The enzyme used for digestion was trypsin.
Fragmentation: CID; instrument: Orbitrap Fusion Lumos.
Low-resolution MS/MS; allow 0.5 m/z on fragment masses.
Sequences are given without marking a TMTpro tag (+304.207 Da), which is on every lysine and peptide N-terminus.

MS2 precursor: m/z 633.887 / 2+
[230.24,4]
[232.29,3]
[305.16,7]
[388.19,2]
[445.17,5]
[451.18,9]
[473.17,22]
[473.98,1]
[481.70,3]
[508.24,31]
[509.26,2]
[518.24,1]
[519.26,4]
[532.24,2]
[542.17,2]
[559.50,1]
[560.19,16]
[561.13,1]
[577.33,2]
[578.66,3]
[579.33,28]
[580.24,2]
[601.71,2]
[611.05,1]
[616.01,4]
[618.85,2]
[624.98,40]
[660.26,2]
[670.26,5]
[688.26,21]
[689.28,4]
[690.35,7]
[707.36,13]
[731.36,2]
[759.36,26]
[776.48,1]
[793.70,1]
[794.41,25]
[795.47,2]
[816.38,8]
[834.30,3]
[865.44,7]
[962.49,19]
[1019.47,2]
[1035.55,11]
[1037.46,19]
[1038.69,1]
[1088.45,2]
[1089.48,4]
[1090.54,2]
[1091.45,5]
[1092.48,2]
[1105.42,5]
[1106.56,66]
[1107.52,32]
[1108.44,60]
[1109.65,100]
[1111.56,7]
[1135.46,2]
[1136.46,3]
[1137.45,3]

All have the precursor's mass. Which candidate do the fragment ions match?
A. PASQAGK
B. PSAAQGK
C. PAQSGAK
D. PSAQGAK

Selected: A, PASQAGK.

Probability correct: 0.99
Fragment assignments: a2 445.17; y1 451.18; b2 473.17; b2+i 473.98; y2 508.24; y2+i 509.26; a3 532.24; b3-18 542.17; b3 560.19; b3+i 561.13; y3 579.33; y3+i 580.24; precursor-18^2 624.98; b4-18 670.26; b4 688.26; b4+i 689.28; y4-17 690.35; y4 707.36; b5 759.36; y5 794.41; y5+i 795.47; b6 816.38; y6 865.44